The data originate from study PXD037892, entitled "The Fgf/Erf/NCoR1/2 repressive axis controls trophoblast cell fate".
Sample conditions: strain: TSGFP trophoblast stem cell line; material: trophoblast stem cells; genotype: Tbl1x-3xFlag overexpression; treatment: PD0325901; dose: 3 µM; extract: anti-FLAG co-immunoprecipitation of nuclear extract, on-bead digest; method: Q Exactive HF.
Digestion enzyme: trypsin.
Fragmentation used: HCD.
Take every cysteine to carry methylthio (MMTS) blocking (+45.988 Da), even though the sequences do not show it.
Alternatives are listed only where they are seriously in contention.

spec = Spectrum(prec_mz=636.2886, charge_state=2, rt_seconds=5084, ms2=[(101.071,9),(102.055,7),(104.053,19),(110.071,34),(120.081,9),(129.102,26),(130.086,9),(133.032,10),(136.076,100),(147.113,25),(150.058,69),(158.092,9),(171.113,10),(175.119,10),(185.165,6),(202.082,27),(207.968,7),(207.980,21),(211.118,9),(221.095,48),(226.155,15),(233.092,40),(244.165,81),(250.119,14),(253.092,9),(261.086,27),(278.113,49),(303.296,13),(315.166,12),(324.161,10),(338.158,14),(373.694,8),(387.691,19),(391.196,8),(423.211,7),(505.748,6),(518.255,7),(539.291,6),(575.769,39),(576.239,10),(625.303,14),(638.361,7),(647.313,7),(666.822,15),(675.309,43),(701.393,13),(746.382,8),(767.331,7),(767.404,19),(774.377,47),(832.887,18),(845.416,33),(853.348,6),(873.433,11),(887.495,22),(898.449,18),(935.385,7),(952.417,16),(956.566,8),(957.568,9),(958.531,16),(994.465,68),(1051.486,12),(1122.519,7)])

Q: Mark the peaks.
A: 150.058 -> y1 +M | 221.095 -> y2 +A | 994.465 -> y9 | 278.113 -> b2 +YN | 853.348 -> b7 | 952.417 -> b8 +V | 1051.486 -> b9 +V | 1122.519 -> b10 +A | 261.086 -> b2-NH3 | 935.385 -> b8-NH3 | 250.119 -> a2 | 576.239 -> int(PPDHE) | 675.309 -> int(PPDHEV) | 102.055 -> immonium E | 104.053 -> immonium M | 110.071 -> immonium H | 136.076 -> immonium Y

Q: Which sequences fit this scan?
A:
1. YNPPDHEVVAM	very high

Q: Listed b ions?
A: b2, b7, b8, b9 and b10.

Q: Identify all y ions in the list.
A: y1, y2 and y9.

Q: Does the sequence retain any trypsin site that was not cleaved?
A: None.

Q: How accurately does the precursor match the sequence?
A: The calculated m/z is 636.2899, so the error is -2.0 ppm.